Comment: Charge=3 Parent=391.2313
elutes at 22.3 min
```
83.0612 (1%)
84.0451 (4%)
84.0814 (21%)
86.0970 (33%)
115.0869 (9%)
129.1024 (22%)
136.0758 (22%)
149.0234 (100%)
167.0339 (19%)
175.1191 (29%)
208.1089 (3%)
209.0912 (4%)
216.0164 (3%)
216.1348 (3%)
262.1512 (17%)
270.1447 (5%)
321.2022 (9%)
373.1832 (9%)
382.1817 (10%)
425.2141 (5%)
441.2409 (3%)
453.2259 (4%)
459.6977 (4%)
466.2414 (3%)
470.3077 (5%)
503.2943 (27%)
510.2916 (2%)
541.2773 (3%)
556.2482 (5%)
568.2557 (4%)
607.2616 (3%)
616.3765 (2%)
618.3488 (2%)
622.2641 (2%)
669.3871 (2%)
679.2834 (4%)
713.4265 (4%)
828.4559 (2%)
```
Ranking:
1) KSKDPLLSQR 0.99
Mods: none; Formula: C50H90N16O16; Precursor error: -0.0 ppm; Bond coverage: 6 of 9; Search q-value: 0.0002; Neutral mass: 1170.672 Da; Order not fixed by the main ion series: K1-S2, L7-Q9
Annotation:
ion	m/z
Q-17 immonium	84.0451
K-17 immonium	84.0814
L/I immonium	86.0970
y(1)	175.1191
b(2)	216.1348
b(5)-17^2	270.1447
y(3)-17	373.1832
b(4)-18	441.2409
y(4)	503.2943
y(5)	616.3765
b(6)	669.3871
y(6)	713.4265
y(7)	828.4559

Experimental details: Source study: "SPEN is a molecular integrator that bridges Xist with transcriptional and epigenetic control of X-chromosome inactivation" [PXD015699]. Origin (species): Mus musculus. The study asks how the Xist-binding protein SPEN mediates gene silencing during X-chromosome loss of activity in mouse embryos and embryonic stem cells. Proteomics after GFP-trap pull-down from nuclear extracts was used to identify protein partners of SPEN's SPOC domain. Experimental condition: material: nuclear extract; extract: GFP-trap immunoprecipitate. The protease here was trypsin. These are HCD spectra acquired on Q Exactive HF-X.